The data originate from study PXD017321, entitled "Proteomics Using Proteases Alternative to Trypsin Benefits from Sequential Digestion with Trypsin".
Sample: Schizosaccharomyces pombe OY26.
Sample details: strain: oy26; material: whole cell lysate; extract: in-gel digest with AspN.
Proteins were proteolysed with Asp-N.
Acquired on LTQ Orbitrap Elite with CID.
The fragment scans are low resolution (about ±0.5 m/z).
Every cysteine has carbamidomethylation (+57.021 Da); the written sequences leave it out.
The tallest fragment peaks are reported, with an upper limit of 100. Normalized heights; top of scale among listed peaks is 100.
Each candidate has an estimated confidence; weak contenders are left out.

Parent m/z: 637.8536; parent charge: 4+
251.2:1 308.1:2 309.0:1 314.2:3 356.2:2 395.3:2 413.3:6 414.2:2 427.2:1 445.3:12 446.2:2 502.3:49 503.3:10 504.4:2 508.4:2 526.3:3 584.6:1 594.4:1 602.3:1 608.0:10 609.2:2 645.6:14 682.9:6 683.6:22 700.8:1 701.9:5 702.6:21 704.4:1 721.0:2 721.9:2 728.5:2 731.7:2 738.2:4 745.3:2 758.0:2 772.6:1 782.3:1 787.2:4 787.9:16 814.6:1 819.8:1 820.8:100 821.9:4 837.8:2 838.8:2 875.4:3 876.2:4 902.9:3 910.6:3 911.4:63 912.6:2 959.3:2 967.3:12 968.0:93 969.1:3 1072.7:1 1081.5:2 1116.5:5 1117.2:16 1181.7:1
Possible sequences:
- DYFSKALENPARPFLAILGGAKVA | 99%
Theoretical neutral mass: 2547.3849 Da | Precursor error: +0.1 ppm | Matched intensity: 70% | Backbone bonds with an ion: 9 of 23 | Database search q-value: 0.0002 | Protein: Phosphoglycerate kinase (pgk1, O60101) | Position in protein: 192-215 | Protein's organism: Schizosaccharomyces pombe | Neutral mass: 2547.385 Da | Residues whose order the peaks leave open: D1-L7, E8-L15, G20-A21
Identified fragments: 445.3 = y5, 502.3 = y6, 413.3 = b7++, 875.4 = b15++, 911.4 = b16++, 608.0 = b16+++, 968.0 = b17++, 645.6 = b17+++, 1116.5 = b21++, 787.9 = b22+++, 820.8 = b23+++, 446.2 = y5 M+1, 503.3 = y6 M+1